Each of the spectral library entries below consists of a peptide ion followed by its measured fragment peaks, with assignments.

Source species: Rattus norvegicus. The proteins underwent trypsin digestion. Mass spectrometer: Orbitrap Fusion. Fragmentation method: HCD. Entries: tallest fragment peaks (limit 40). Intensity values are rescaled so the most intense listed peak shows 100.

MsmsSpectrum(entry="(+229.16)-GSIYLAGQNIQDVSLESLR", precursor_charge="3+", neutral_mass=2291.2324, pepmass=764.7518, data=[(136.0754, 13, "Y immonium"), (173.1282, 8), (175.1187, 19, "y1+"), (186.0871, 8, "int GQ"), (200.1391, 7), (226.0820, 9), (230.1699, 18, "whole tag"), (244.0925, 5, "int QD"), (249.1264, 11), (283.1035, 8), (348.1949, 16, "int YLA"), (374.2241, 20, "b2+"), (375.2351, 17, "y3+"), (376.1899, 14), (376.2760, 18), (447.2270, 11), (459.3134, 17, "a3+"), (487.3081, 49, "b3+"), (504.2481, 10), (504.2781, 8, "y4+"), (513.3347, 20), (584.3718, 13), (617.3620, 7, "y5+"), (622.3764, 13, "a4+"), (650.3716, 100, "b4+"), (704.3938, 25, "y6+"), (735.4613, 10), (784.4777, 6), (803.4623, 30, "y7+"), (834.4929, 27, "b6+"), (855.5247, 7), (891.5153, 13, "b7+"), (918.4896, 21, "y8+"), (926.5623, 10), (1019.5729, 7, "b8+"), (1029.5245, 7, "y9-NH3+"), (1046.5481, 25, "y9+"), (1082.6528, 6), (1133.6160, 9, "b9+"), (1159.6328, 7, "y10+")])
Reliability: 99%

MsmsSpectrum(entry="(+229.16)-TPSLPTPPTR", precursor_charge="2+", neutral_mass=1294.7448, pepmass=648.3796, data=[(138.0548, 15), (171.1127, 7, "int PT-CO"), (173.1495, 10), (175.1188, 25, "y1+"), (176.1595, 11), (181.0970, 9, "int PT-H2O"), (188.1595, 8), (199.1077, 7, "int PT"), (230.1701, 100, "whole tag"), (248.1807, 22), (280.1655, 11), (287.1917, 17), (303.2230, 43, "a1+"), (313.1870, 13), (314.1710, 8), (331.2180, 47, "b1+"), (356.1931, 17, "y3-NH3+"), (410.2400, 26), (453.2456, 67, "y4-NH3+"), (470.2721, 31, "y4+"), (515.3033, 22, "b3+"), (600.3923, 21, "a4+"), (624.3464, 7), (626.3669, 17), (628.3873, 37, "b4+"), (651.3462, 8, "y6-NH3+"), (668.3727, 30, "y6+"), (782.4612, 9), (798.4922, 7, "a6+"), (826.4874, 13, "b6+"), (868.4885, 8, "y8+"), (921.5150, 16), (965.5411, 68, "y9+"), (1022.5622, 7), (1093.5994, 8), (1094.5977, 8), (1137.6251, 21), (1138.6250, 22), (1140.6351, 14), (1141.6320, 15)])
Reliability: 99%

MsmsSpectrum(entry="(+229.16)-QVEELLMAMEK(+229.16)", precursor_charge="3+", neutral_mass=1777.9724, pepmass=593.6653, data=[(120.0805, 21), (136.0754, 8), (159.0915, 6), (169.1333, 7), (175.0897, 5, "int MA-CO"), (175.1186, 9), (181.0968, 7), (183.1489, 4), (197.1282, 4), (201.0869, 4), (203.0845, 4, "int MA"), (230.1699, 39, "whole tag"), (248.1803, 5), (259.0919, 3, "int EE"), (328.1654, 5), (330.2337, 3, "a1+"), (348.1551, 4), (358.2288, 13, "b1+"), (365.2381, 5), (375.2726, 3), (376.1987, 4), (376.2759, 59, "y1+"), (393.2243, 4), (447.3130, 5), (457.2969, 17, "b2+"), (487.3068, 8, "y2-H2O+"), (489.3599, 7), (505.3182, 47, "y2+"), (586.3397, 20, "b3+"), (636.3587, 41, "y3+"), (687.3876, 13, "a4+"), (707.3956, 33, "y4+"), (715.3824, 100, "b4+"), (800.4715, 10, "a5+"), (827.4644, 3), (828.4662, 89, "b5+"), (838.4361, 17, "y5+"), (879.4781, 3), (913.5544, 4, "a6+"), (941.5502, 37, "b6+")])
Reliability: 99%

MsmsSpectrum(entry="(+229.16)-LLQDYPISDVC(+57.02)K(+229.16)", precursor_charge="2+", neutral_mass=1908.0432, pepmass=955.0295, data=[(136.0755, 5, "Y immonium"), (173.1494, 3), (176.1595, 4), (183.1490, 6, "int PI-CO"), (186.1527, 5), (188.1594, 7), (211.1438, 3, "int PI"), (230.1700, 100, "whole tag"), (230.1762, 5), (244.0925, 3, "int QD"), (248.1806, 4), (253.0929, 3), (315.2593, 25, "a1+"), (343.2544, 41, "b1+"), (357.1771, 4, "int LQD"), (376.2762, 15, "y1+"), (413.2031, 8, "int PISD"), (428.3436, 5, "a2+"), (456.3387, 19, "b2+"), (473.3648, 3), (484.2769, 3), (497.7613, 4), (498.2629, 5), (508.2975, 3), (536.3069, 16, "y2+"), (556.4022, 3, "a3+"), (572.3250, 4), (584.3972, 9, "b3+"), (627.4398, 5), (635.3752, 17, "y3+"), (643.3623, 4), (699.4243, 57, "b4+"), (742.4304, 4), (750.4029, 5, "y4+"), (834.4932, 7, "a5+"), (837.4342, 8, "y5+"), (862.4875, 7, "b5+"), (1047.5707, 11, "y7+"), (1210.6349, 3, "y8+"), (1274.6841, 3, "b9+")])
Reliability: 99%